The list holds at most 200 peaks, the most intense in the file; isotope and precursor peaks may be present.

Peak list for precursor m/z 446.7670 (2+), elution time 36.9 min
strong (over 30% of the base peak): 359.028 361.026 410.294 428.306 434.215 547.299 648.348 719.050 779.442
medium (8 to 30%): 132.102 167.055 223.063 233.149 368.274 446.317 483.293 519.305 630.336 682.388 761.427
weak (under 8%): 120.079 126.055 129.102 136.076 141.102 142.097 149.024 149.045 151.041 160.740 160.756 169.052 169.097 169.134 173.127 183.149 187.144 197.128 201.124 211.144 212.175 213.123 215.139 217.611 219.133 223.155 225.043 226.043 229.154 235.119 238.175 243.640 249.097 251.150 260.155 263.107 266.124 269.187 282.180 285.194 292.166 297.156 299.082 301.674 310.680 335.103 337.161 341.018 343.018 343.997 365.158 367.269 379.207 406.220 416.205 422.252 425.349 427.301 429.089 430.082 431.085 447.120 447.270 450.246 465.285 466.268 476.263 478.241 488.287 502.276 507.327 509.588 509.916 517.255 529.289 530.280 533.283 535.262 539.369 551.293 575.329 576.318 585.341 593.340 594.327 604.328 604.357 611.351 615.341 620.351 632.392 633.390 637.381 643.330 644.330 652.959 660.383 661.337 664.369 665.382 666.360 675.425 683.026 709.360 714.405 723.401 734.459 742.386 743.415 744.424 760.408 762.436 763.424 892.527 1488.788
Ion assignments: 132.102: y1, 233.149: y2, 483.293: y4, 611.351: y5, 682.388: y6, 779.442: y7, 211.144: b2, 282.180: b3, 547.299: b5, 660.383: b6, 761.427: b7, 215.139: y2-18, 465.285: y4-18, 593.340: y5-18, 594.327: y5-17, 529.289: b5-18, 743.415: b7-18, 183.149: a2, 519.305: a5, 632.392: a6, 892.527: parent, 297.156: int(PAQ), 337.161: int(AQH), 379.207: int(QHI), 434.215: int(PAQH), 450.246: int(AQHI), 648.348: int(PAQHIT), 633.390: a6 isotope, 744.424: b7-18 isotope, 762.436: b7 isotope
Match: IPAQHITL (0.99)
Modifications: none
Chemical formula: C41H69N11O11
Theoretical neutral mass: 891.5178 Da
Mass error: +1.8 ppm
Backbone bonds with an ion: 7 of 7
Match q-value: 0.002
Precursor neutral mass: 891.519 Da
Order taken from the database: none

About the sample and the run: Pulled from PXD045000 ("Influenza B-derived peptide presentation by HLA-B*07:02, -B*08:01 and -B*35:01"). The sample material stems from Homo sapiens. The sample: strain: C1R.B*07:02; material: B-lymphoblastoid cells; genotype: transfected with HLA-B*07:02; treatment: uninfected; extract: HLA class I peptides immunopurified with W6/32 antibody; fraction: pool 6. Undigested sample; no protease applied. Instrument = Q Exactive.